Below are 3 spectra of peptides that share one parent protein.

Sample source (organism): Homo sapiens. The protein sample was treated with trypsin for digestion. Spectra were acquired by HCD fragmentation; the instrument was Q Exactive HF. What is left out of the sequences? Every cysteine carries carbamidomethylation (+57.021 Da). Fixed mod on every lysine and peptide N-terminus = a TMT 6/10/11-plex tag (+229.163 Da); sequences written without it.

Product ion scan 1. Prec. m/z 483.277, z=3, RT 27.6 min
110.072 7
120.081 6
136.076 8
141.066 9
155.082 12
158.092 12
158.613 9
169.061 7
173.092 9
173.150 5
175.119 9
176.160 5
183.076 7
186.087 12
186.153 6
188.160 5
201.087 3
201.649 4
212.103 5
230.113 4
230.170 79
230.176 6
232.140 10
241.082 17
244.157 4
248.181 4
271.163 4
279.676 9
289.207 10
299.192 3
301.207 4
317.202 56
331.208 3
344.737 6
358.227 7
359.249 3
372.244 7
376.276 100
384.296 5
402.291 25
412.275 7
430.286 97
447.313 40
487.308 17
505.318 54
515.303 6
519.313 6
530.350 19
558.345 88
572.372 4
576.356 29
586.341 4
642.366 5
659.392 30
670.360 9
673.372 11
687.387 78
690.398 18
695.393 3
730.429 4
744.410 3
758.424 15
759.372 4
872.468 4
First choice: SLQEANAEK
How sure: 99%
Fragment annotation: 376.276 is y1+, 505.318 is y2+, 576.356 is y3+, 690.398 is y4+, 317.202 is b1+, 430.286 is b2+, 558.345 is b3+, 687.387 is b4+, 758.424 is b5+, 872.468 is b6+, 359.249 is y1-NH3+, 487.308 is y2-H2O+, 244.157 is y2-H2O++, 279.676 is y3-H2O++, 673.372 is y4-NH3+, 744.410 is y5-NH3+, 412.275 is b2-H2O+, 670.360 is b4-NH3+, 289.207 is a1+, 402.291 is a2+, 530.350 is a3+, 659.392 is a4+, 730.429 is a5+, 158.092 is int. AN-CO, 173.092 is int. EA-CO, 183.076 is int. EA-H2O, 186.087 is int. AN, 201.087 is int. EA, 230.170 is whole tag

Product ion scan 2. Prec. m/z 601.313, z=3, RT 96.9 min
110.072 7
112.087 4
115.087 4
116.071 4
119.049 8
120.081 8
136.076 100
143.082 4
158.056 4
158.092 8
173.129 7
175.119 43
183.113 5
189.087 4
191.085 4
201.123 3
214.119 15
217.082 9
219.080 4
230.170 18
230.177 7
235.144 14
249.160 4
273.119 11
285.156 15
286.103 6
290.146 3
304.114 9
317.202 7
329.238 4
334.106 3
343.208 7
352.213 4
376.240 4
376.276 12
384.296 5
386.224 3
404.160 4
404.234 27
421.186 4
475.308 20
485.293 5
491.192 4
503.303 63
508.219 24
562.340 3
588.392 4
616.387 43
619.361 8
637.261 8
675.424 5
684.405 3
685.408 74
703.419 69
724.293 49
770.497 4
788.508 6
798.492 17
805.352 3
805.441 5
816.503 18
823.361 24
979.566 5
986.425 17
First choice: SSVISIYVSESMDR
How sure: 99%
Fragment annotation: 175.119 is y1+, 290.146 is y2+, 421.186 is y3+, 508.219 is y4+, 637.261 is y5+, 724.293 is y6+, 823.361 is y7+, 986.425 is y8+, 317.202 is b1+, 404.234 is b2+, 503.303 is b3+, 616.387 is b4+, 703.419 is b5+, 816.503 is b6+, 979.566 is b7+, 158.092 is y1-NH3+, 273.119 is y2-NH3+, 404.160 is y3-NH3+, 491.192 is y4-NH3+, 805.352 is y7-H2O+, 386.224 is b2-H2O+, 485.293 is b3-H2O+, 685.408 is b5-H2O+, 798.492 is b6-H2O+, 376.240 is a2+, 475.308 is a3+, 588.392 is a4+, 675.424 is a5+, 788.508 is a6+, 173.129 is int. IS-CO, 183.113 is int. IS-H2O, 189.087 is int. SE-CO, 191.085 is int. SM-CO, 201.123 is int. IS, 217.082 is int. SE, 219.080 is int. SM, 286.103 is int. SES-H2O, 304.114 is int. SES, 334.106 is int. SMD, 112.087 is Imm-R-NH3, 136.076 is Imm-Y, 230.170 is whole tag

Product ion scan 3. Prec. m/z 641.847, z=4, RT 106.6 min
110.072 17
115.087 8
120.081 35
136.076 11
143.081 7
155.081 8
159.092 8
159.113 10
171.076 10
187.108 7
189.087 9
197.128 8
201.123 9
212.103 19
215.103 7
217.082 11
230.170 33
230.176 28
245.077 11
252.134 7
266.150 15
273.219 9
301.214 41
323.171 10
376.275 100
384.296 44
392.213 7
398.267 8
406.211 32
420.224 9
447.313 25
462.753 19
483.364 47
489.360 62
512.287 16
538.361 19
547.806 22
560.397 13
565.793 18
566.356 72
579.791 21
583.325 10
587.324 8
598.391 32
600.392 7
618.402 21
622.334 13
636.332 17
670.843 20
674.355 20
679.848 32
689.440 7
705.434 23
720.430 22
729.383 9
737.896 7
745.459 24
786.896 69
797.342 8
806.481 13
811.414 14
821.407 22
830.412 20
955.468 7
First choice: LEDRDNWISVDSVTSEIK
How sure: 99%
Fragment annotation: 376.275 is y1+, 489.360 is y2+, 618.402 is y3+, 705.434 is y4+, 806.481 is y5+, 587.324 is b3+, 579.791 is b7++, 636.332 is b8++, 679.848 is b9++, 729.383 is b10++, 786.896 is b11++, 830.412 is b12++, 600.392 is y3-H2O+, 955.468 is b6-NH3+, 670.843 is b9-H2O++, 821.407 is b12-H2O++, 159.092 is Imm-W, 230.170 is whole tag

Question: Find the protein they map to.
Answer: Desmoglein-2 (DSG2, Q14126).

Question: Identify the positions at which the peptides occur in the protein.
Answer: SSVISIYVSESMDR (390-403), LEDRDNWISVDSVTSEIK (431-448), SLQEANAEK (893-901).

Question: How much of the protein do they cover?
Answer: 4% of the protein: 41 of 1118 residues.